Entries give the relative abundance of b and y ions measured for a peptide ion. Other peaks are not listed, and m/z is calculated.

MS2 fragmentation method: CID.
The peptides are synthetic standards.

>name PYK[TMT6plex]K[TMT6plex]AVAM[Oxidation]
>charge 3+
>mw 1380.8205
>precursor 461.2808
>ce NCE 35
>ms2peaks
166.053, 11 <y1>
237.090, 16 <y2>
261.123, 2 <b2>
309.694, 17 <b3 2+>
336.159, 3 <y3>
382.731, 11 <y5 2+>
407.196, 3 <y4>
488.323, 18 <b4 2+>
523.842, 25 <b5 2+>
561.359, 7 <y6 2+>
573.376, 100 <b6 2+>
608.895, 45 <b7 2+>
618.381, 10 <b3>
642.891, 2 <y7 2+>
764.454, 2 <y5>

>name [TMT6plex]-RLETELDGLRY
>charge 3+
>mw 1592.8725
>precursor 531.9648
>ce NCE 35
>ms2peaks
182.081, 2 <y1>
193.639, 3 <b1 2+>
250.181, 2 <b2 2+>
314.703, 17 <b3 2+>
338.182, 2 <y2>
365.226, 4 <b4 2+>
368.703, 2 <y6 2+>
386.271, 2 <b1>
429.748, 39 <b5 2+>
433.224, 2 <y7 2+>
451.266, 2 <y3>
486.290, 12 <b6 2+>
508.288, 80 <y4>
543.803, 100 <b7 2+>
572.314, 24 <b8 2+>
623.315, 20 <y5>
628.856, 22 <b9 2+>
706.907, 4 <b10 2+>
736.399, 17 <y6>
858.488, 2 <b5>
865.441, 4 <y7>
966.489, 6 <y8>
1143.621, 1 <b8>

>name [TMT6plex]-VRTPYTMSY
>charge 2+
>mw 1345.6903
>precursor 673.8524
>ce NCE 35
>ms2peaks
269.113, 15 <y2>
329.239, 4 <b1>
400.154, 3 <y3>
423.755, 7 <b5 2+>
474.279, 12 <b6 2+>
485.340, 6 <b2>
501.201, 2 <y4>
509.737, 1 <y8 2+>
539.799, 53 <b7 2+>
583.315, 100 <b8 2+>
586.387, 5 <b3>
761.317, 8 <y6>
846.503, 10 <b5>
862.365, 2 <y7>
947.551, 12 <b6>
1018.466, 6 <y8>
1078.592, 18 <b7>
1165.624, 5 <b8>

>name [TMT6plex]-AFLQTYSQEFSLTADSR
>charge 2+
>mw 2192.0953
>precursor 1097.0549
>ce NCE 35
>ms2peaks
377.178, 8 <y3>
448.276, 71 <b2>
549.263, 18 <y5>
561.360, 67 <b3>
577.278, 1 <y10 2+>
620.794, 2 <y11 2+>
662.347, 17 <y6>
689.418, 100 <b4>
702.326, 3 <y12 2+>
749.379, 38 <y7>
752.849, 1 <y13 2+>
790.466, 58 <b5>
816.879, 2 <y14 2+>
873.421, 3 <y15 2+>
896.447, 73 <y8>
946.955, 3 <y16 2+>
953.529, 61 <b6>
1025.490, 34 <y9>
1040.561, 40 <b7>
1153.548, 24 <y10>
1168.620, 32 <b8>
1240.580, 90 <y11>
1297.663, 77 <b9>
1403.644, 76 <y12>
1444.731, 43 <b10>
1504.691, 92 <y13>
1531.763, 24 <b11>
1632.750, 44 <y14>
1644.847, 13 <b12>
1745.895, 47 <b13>
1816.932, 4 <b14>
1892.902, 37 <y16>
1931.959, 87 <b15>

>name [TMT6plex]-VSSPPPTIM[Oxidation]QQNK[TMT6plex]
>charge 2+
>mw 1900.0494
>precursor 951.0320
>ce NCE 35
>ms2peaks
329.239, 12 <b1>
416.271, 25 <b2>
503.303, 75 <b3>
651.358, 12 <y9 2+>
699.884, 100 <y10 2+>
893.471, 25 <y5>
1008.593, 12 <b8>
1301.708, 25 <y9>
1398.761, 88 <y10>
1572.825, 12 <y12>

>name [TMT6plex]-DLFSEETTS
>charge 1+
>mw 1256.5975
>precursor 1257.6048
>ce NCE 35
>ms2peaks
458.281, 16 <b2>
605.350, 40 <b3>
692.382, 24 <b4>
821.424, 62 <b5>
913.415, 1 <y8>
950.467, 100 <b6>
1051.515, 55 <b7>
1152.562, 37 <b8>

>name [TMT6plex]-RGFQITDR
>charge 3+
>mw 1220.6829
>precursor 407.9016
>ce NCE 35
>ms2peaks
175.119, 26 <y1>
290.146, 2 <y2>
295.684, 1 <b3 2+>
359.714, 5 <b4 2+>
386.271, 1 <b1>
390.206, 1 <y6 2+>
391.194, 7 <y3>
416.256, 2 <b5 2+>
466.779, 5 <b6 2+>
504.278, 6 <y4>
524.293, 100 <b7 2+>
590.361, 1 <b3>

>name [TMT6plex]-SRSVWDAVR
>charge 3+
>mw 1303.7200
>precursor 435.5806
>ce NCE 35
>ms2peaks
175.119, 33 <y1>
230.629, 2 <y4 2+>
237.155, 7 <b2 2+>
280.671, 3 <b3 2+>
323.669, 2 <y5 2+>
330.206, 2 <b4 2+>
345.224, 39 <y3>
373.203, 1 <y6 2+>
416.719, 3 <y7 2+>
423.245, 6 <b5 2+>
460.251, 13 <y4>
473.303, 5 <b2>
480.759, 100 <b6 2+>
494.770, 1 <y8 2+>
516.277, 37 <b7 2+>
565.811, 35 <b8 2+>
646.331, 9 <y5>
745.399, 3 <y6>
832.431, 2 <y7>
1031.547, 3 <b7>

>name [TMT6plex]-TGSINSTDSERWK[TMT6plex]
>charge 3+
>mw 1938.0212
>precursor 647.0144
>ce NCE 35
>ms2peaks
331.218, 2 <b1>
359.732, 18 <y3 2+>
376.276, 14 <y1>
388.239, 1 <b2>
467.769, 100 <y5 2+>
475.271, 7 <b3>
525.282, 2 <y6 2+>
562.355, 23 <y2>
575.806, 1 <y7 2+>
588.355, 9 <b4>
619.322, 4 <y8 2+>
676.344, 7 <y9 2+>
689.344, 14 <b11 2+>
702.398, 10 <b5>
718.456, 2 <y3>
732.886, 2 <y10 2+>
776.402, 5 <y11 2+>
782.384, 5 <b12 2+>
789.430, 3 <b6>
804.913, 18 <y12 2+>
847.499, 3 <y4>
890.478, 16 <b7>
934.531, 2 <y5>
1005.505, 36 <b8>
1092.537, 1 <b9>
1221.580, 6 <b10>

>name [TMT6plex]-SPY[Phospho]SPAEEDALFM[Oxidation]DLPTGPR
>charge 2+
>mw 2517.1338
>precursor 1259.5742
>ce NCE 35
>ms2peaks
527.294, 24 <y5>
640.378, 100 <y6>
657.285, 3 <b3>
674.832, 1 <y12 2+>
744.317, 8 <b4>
755.405, 8 <y7>
803.875, 1 <y14 2+>
839.393, 3 <y15 2+>
887.919, 1 <y16 2+>
902.440, 9 <y8>
912.407, 6 <b6>
931.435, 1 <y17 2+>
1041.449, 10 <b7>
1049.508, 15 <y9>
1052.950, 3 <y18 2+>
1101.477, 18 <y19 2+>
1162.593, 10 <y10>
1170.492, 28 <b8>
1233.630, 65 <y11>
1285.519, 50 <b9>
1348.657, 11 <y12>
1356.556, 7 <b10>
1469.640, 12 <b11>
1477.699, 10 <y13>
1606.742, 7 <y14>
1616.708, 10 <b12>
1677.779, 2 <y15>
1763.744, 4 <b13>
1774.832, 14 <y16>
1861.864, 15 <y17>
1878.771, 33 <b14>
1991.855, 10 <b15>

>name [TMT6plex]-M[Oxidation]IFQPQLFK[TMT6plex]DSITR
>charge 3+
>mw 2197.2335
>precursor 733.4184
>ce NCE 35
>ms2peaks
276.167, 2 <y2>
377.206, 10 <b1>
474.787, 2 <y6 2+>
476.283, 94 <y4>
490.290, 6 <b2>
548.322, 4 <y7 2+>
591.310, 6 <y5>
604.864, 4 <y8 2+>
637.358, 6 <b3>
668.893, 2 <y9 2+>
717.419, 24 <y10 2+>
765.417, 18 <b4>
781.449, 6 <y11 2+>
804.473, 8 <b9 2+>
854.983, 26 <y12 2+>
862.469, 100 <b5>
905.502, 8 <b11 2+>
911.525, 28 <y13 2+>
948.568, 6 <y6>
962.044, 4 <b12 2+>
990.528, 50 <b6>
1012.568, 20 <b13 2+>
1095.636, 6 <y7>
1208.720, 4 <y8>
1433.831, 4 <y10>

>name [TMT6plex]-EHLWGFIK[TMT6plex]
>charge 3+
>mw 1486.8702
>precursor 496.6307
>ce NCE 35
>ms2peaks
245.184, 2 <y2 2+>
248.639, 2 <b2 2+>
305.182, 12 <b3 2+>
318.718, 6 <y3 2+>
359.213, 17 <b1>
376.276, 100 <y1>
398.221, 73 <b4 2+>
426.732, 97 <b5 2+>
440.268, 21 <y5 2+>
489.360, 70 <y2>
556.808, 51 <b7 2+>
609.356, 73 <b3>
636.428, 30 <y3>
693.450, 93 <y4>
795.435, 3 <b4>
852.457, 6 <b5>
879.529, 6 <y5>
999.525, 2 <b6>